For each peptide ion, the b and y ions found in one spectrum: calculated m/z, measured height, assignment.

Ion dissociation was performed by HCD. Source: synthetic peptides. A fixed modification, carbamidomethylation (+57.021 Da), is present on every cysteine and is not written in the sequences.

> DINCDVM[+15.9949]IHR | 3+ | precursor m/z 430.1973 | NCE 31
175.119, Intensität 100 y1
229.118, Intensität 35 b2
286.652, Intensität 9 y4²⁺
312.178, Intensität 85 y2
336.187, Intensität 41 y5²⁺
393.700, Intensität 6 y6²⁺
425.262, Intensität 70 y3
473.715, Intensität 59 y7²⁺
503.192, Intensität 38 b4
530.737, Intensität 43 y8²⁺
572.297, Intensität 53 y4
671.366, Intensität 65 y5
786.393, Intensität 81 y6

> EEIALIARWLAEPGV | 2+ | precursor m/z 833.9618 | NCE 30
118.086, Intensität 2 y1
175.108, Intensität 11 y2
259.092, Intensität 12 b2
272.160, Intensität 100 y3
372.177, Intensität 6 b3
401.203, Intensität 4 y4
443.214, Intensität 6 b4
556.298, Intensität 6 b5
896.520, Intensität 6 b8
927.505, Intensität 3 y8
998.542, Intensität 12 y9
1082.599, Intensität 3 b9
1111.626, Intensität 13 y10
1195.683, Intensität 11 b10
1224.710, Intensität 6 y11
1266.720, Intensität 12 b11
1295.747, Intensität 6 y12
1395.763, Intensität 56 b12

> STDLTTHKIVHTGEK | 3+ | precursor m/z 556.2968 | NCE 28
147.113, Intensität 9 y1
189.087, Intensität 17 b2
304.114, Intensität 7 b3
333.177, Intensität 2 y3
434.225, Intensität 4 y4
518.246, Intensität 7 b5
524.799, Intensität 5 y9²⁺
571.283, Intensität 6 y5
575.322, Intensität 7 y10²⁺
617.333, Intensität 2 b11²⁺
625.846, Intensität 23 y11²⁺
670.352, Intensität 6 y6
682.388, Intensität 20 y12²⁺
739.902, Intensität 100 y13²⁺
760.889, Intensität 7 b14²⁺
783.436, Intensität 5 y7
790.426, Intensität 15 y14²⁺
911.531, Intensität 3 y8

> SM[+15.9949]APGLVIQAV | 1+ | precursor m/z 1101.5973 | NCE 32
118.086, Intensität 5 y1
235.075, Intensität 43 b2
306.112, Intensität 53 b3
317.182, Intensität 12 y3
403.165, Intensität 4 b4
430.266, Intensität 7 y4
460.186, Intensität 18 b5
529.334, Intensität 3 y5
573.270, Intensität 86 b6
672.339, Intensität 100 b7
785.423, Intensität 24 b8
796.493, Intensität 50 y8
867.530, Intensität 10 y9
913.481, Intensität 8 b9
984.518, Intensität 4 b10

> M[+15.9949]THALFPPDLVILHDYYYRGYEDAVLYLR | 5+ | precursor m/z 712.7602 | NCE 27
175.119, Intensität 9 y1
249.090, Intensität 3 b2
282.679, Intensität 5 y4²⁺
285.639, Intensität 5 b5²⁺
288.203, Intensität 5 y2
359.173, Intensität 11 b6²⁺
386.149, Intensität 3 b3
407.699, Intensität 21 b7²⁺
425.245, Intensität 8 y7²⁺
451.266, Intensität 22 y3
457.186, Intensität 7 b4
564.350, Intensität 31 y4
570.270, Intensität 33 b5
699.334, Intensität 11 y16³⁺
717.339, Intensität 100 b6
759.391, Intensität 7 y12²⁺
807.746, Intensität 8 y19³⁺
840.923, Intensität 5 y13²⁺
845.441, Intensität 22 y20³⁺
883.783, Intensität 21 y21³⁺
916.134, Intensität 74 y22³⁺
922.454, Intensität 10 y14²⁺
942.779, Intensität 9 b23³⁺
948.485, Intensität 25 y23³⁺
966.458, Intensität 17 b24³⁺
979.968, Intensität 8 y15²⁺
999.481, Intensität 5 b25³⁺
1048.497, Intensität 7 y16²⁺
1105.039, Intensität 10 y17²⁺
1161.581, Intensität 6 y18²⁺

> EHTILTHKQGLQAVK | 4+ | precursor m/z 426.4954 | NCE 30
147.113, Intensität 91 y1
159.113, Intensität 5 y3²⁺
223.142, Intensität 3 y4²⁺
246.181, Intensität 32 y2
267.109, Intensität 71 b2
317.218, Intensität 79 y3
336.870, Intensität 31 y9³⁺
368.156, Intensität 25 b3
370.552, Intensität 17 y10³⁺
408.247, Intensität 18 y11³⁺
416.719, Intensität 4 b7²⁺
420.235, Intensität 12 b11³⁺
436.272, Intensität 25 y8²⁺
445.277, Intensität 68 y4
445.942, Intensität 9 y12³⁺
479.624, Intensität 34 y13³⁺
481.241, Intensität 32 b4
504.801, Intensität 100 y9²⁺
519.623, Intensität 18 b14³⁺
525.311, Intensität 16 y14³⁺
555.325, Intensität 79 y10²⁺
594.325, Intensität 16 b5
611.867, Intensität 83 y11²⁺
615.382, Intensität 14 y6
668.409, Intensität 7 y12²⁺
743.441, Intensität 15 y7
871.536, Intensität 11 y8

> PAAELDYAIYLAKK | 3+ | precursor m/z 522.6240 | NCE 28
147.113, Intensität 9 y1
169.097, Intensität 16 b2
240.134, Intensität 8 b3
275.208, Intensität 9 y2
311.700, Intensität 15 y5²⁺
346.245, Intensität 20 y3
368.242, Intensität 20 y6²⁺
369.177, Intensität 16 b4
403.760, Intensität 12 y7²⁺
459.329, Intensität 31 y4
482.261, Intensität 11 b5
485.292, Intensität 15 y8²⁺
542.805, Intensität 3 y9²⁺
597.288, Intensität 80 b6
599.348, Intensität 9 y10²⁺
622.392, Intensität 100 y5
663.869, Intensität 9 y11²⁺
699.387, Intensität 41 y12²⁺
734.906, Intensität 37 y13²⁺
735.476, Intensität 51 y6
760.351, Intensität 38 b7
806.513, Intensität 29 y7
831.388, Intensität 49 b8
944.472, Intensität 13 b9
969.577, Intensität 9 y8
1084.604, Intensität 7 y9
1107.536, Intensität 2 b10
1197.688, Intensität 3 y10